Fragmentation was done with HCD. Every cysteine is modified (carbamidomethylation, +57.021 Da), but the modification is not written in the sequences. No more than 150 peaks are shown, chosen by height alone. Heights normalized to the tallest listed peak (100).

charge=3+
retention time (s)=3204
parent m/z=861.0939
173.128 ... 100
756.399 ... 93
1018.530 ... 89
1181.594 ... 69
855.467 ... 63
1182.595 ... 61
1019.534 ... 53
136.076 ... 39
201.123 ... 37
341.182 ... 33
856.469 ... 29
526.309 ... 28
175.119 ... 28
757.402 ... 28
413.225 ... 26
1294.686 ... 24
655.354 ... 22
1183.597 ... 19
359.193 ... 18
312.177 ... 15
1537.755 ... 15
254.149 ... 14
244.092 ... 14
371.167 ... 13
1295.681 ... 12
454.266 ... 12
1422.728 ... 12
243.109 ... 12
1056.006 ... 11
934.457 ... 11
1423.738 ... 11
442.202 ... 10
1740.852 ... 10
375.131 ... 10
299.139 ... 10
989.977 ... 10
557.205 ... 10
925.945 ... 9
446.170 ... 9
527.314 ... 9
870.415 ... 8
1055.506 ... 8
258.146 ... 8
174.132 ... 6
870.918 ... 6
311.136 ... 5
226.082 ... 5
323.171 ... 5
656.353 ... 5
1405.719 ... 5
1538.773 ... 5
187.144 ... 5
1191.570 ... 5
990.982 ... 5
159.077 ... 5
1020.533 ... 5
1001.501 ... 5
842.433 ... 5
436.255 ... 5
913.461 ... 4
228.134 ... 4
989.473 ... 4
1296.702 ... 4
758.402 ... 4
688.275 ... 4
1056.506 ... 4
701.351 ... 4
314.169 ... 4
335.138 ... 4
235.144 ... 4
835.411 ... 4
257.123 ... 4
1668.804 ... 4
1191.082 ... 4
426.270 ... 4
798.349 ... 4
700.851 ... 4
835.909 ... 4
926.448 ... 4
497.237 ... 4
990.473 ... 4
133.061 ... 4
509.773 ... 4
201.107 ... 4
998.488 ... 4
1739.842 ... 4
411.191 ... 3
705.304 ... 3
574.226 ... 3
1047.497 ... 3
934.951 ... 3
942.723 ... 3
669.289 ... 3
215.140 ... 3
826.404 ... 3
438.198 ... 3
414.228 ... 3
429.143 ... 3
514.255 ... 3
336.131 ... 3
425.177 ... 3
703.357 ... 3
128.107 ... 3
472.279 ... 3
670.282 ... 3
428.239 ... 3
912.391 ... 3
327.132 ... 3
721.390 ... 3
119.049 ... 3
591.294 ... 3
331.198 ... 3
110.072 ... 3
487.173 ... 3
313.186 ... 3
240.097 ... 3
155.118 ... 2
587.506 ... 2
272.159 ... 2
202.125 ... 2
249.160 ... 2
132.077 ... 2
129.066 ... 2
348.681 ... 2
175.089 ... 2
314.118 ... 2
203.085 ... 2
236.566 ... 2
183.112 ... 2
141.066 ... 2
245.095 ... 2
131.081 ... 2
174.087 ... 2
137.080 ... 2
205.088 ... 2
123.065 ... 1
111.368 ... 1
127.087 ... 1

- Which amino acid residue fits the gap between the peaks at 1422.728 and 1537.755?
  The difference is 115.027, which corresponds to aspartate (D), residue mass 115.027.

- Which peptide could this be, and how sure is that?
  {"SIGTINQQAMDQLYYVTELTHR": "99%"}

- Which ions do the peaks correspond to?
  175.119 = y(1) +R, 312.177 = y(2) +H, 413.225 = y(3) +T, 526.309 = y(4) +L, 655.354 = y(5) +E, 756.399 = y(6) +T, 855.467 = y(7) +V, 428.239 = y(7)²⁺, 1018.530 = y(8) +Y, 509.773 = y(8)²⁺, 1181.594 = y(9) +Y, 591.294 = y(9)²⁺, 1294.686 = y(10) +L, 1422.728 = y(11) +Q, 1537.755 = y(12) +D, 1668.804 = y(13) +M, 1739.842 = y(14) +A, 870.415 = y(14)²⁺, 934.457 = y(15)²⁺ +Q, 998.488 = y(16)²⁺ +Q, 1055.506 = y(17)²⁺ +N, 1191.082 = y(20)²⁺ +GTI, 201.123 = b(2) +SI, 258.146 = b(3) +G, 359.193 = b(4) +T, 472.279 = b(5) +I, 842.433 = b(8) +NQQ, 913.461 = b(9) +A, 1001.501 = y(8)-NH3, 1405.719 = y(11)-NH3, 703.357 = y(11)-NH3²⁺, 826.404 = y(13)-NH3²⁺, 925.945 = y(15)-NH3²⁺, 989.473 = y(16)-H2O²⁺, 989.977 = y(16)-NH3²⁺, 183.112 = b(2)-H2O, 341.182 = b(4)-H2O, 454.266 = b(5)-H2O, 173.128 = a(2), 331.198 = a(4), 131.081 = int(GT-CO), 141.066 = int(GT-H2O), 159.077 = int(GT), 175.089 = int(AM-CO), 187.144 = int(TI-CO), 203.085 = int(AM), 215.140 = int(TI), 228.134 = int(IN), 243.109 = int(NQ), 244.092 = int(DQ), 254.149 = int(IGT-H2O), 257.123 = int(QQ), 272.159 = int(IGT), 299.139 = int(YY-CO), 327.132 = int(YY), 371.167 = int(NQQ), 375.131 = int(MDQ), 442.202 = int(NQQA), 446.170 = int(QAMD), 110.072 = immonium H, 136.076 = immonium Y, 137.080 = immonium Y iso1, 174.132 = a(2) iso1, 202.125 = b(2) iso1, 245.095 = int(DQ) iso1, 414.228 = y(3) iso1, 527.314 = y(4) iso1, 656.353 = y(5) iso1, 757.402 = y(6) iso1, 758.402 = y(6) iso2, 856.469 = y(7) iso1, 870.918 = y(14)²⁺ iso1, 926.448 = y(15)-NH3²⁺ iso1, 934.951 = y(15)²⁺ iso1, 990.473 = y(16)-NH3²⁺ iso1, 990.982 = y(16)-NH3²⁺ iso2, 1019.534 = y(8) iso1, 1020.533 = y(8) iso2, 1056.006 = y(17)²⁺ iso1, 1056.506 = y(17)²⁺ iso2, 1182.595 = y(9) iso1, 1183.597 = y(9) iso2, 1295.681 = y(10) iso1, 1423.738 = y(11) iso1

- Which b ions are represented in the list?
  b2, b3, b4, b5, b8 and b9.

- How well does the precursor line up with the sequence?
  Theoretical m/z = 861.0954, thus error = -1.7 ppm.